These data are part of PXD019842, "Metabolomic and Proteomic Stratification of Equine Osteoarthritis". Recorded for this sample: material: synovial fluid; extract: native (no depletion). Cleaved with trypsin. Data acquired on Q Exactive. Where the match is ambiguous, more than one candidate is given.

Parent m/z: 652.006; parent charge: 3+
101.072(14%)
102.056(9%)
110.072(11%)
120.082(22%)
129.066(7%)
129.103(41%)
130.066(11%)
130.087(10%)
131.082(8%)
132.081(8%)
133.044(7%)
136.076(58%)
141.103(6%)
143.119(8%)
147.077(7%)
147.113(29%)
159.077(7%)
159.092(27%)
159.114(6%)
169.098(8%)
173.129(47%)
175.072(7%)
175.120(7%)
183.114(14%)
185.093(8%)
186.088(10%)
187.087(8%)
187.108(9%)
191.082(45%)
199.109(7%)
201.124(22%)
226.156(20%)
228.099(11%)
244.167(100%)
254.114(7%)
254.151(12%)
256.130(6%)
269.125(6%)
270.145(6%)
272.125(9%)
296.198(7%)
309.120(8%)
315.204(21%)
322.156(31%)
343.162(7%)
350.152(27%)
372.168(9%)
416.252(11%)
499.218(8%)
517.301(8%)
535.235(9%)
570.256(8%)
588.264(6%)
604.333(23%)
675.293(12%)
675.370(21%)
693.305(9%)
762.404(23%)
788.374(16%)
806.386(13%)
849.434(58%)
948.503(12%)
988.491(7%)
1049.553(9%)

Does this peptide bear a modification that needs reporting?
Negative.

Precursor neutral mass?
1952.996 Da = 3 × (m/z − 1.00728).

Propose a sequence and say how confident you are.
YWGQGTLVTVSSASTTAPK
Probability correct: 99%

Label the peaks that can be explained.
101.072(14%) imm. Q
102.056(9%) ?
110.072(11%) ?
120.082(22%) ?
129.066(7%) ?
129.103(41%) y1-H2O
130.066(11%) ?
130.087(10%) y1-NH3
131.082(8%) int. GT-CO
132.081(8%) ?
133.044(7%) ?
136.076(58%) imm. Y
141.103(6%) int. AP-CO
143.119(8%) ?
147.077(7%) int. SS-CO
147.113(29%) y1
159.077(7%) int. GT
159.092(27%) imm. W
159.114(6%) int. VS-CO
169.098(8%) int. AP
173.129(47%) int. VT-CO
175.072(7%) int. SS
175.120(7%) ?
183.114(14%) int. VT-H2O
185.093(8%) ?
186.088(10%) int. GQ
187.087(8%) ?
187.108(9%) int. VS
191.082(45%) ?
199.109(7%) ?
201.124(22%) int. VT
226.156(20%) y2-H2O
228.099(11%) ?
244.167(100%) y2
254.114(7%) ?
254.151(12%) ?
256.130(6%) ?
269.125(6%) ?
270.145(6%) int. TAP
272.125(9%) ?
296.198(7%) ?
309.120(8%) ?
315.204(21%) y3
322.156(31%) a2
343.162(7%) ?
350.152(27%) b2
372.168(9%) int. WGQ
416.252(11%) y4
499.218(8%) ?
517.301(8%) y5
535.235(9%) b4
570.256(8%) ?
588.264(6%) ?
604.333(23%) y6
675.293(12%) b6-H2O
675.370(21%) y7
693.305(9%) b6
762.404(23%) y8
788.374(16%) b7-H2O
806.386(13%) b7
849.434(58%) y9
948.503(12%) y10
988.491(7%) b9-H2O
1049.553(9%) y11